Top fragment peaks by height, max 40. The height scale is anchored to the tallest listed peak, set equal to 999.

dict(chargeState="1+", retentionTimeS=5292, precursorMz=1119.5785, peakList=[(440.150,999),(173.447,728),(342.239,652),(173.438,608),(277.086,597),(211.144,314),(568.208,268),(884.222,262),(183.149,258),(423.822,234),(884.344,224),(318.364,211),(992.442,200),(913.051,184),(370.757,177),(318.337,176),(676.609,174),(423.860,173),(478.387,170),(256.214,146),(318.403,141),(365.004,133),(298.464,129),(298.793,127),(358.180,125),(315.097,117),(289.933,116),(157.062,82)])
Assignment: M[Oxidation]EYQPIPIL
P(correct): 0.99
Molecular formula: C52H82N10O15S | Precursor mass error: +2.7 ppm | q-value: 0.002 | Source protein: RecQ-mediated genome instability protein 1 (RMI1, Q9H9A7) | Protein positions: 149-157 | Taxon: Homo sapiens | Order taken from the database: M1-E2, P5-I6, P7-L9
Fragment ions:
  277.09 b2
  342.24 y3
  440.15 b3
  568.21 b4

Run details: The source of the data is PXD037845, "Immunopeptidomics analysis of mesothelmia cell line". Sample origin: Homo sapiens. Proteolytic digestion was not part of the sample preparation. These spectra were measured on Orbitrap Fusion.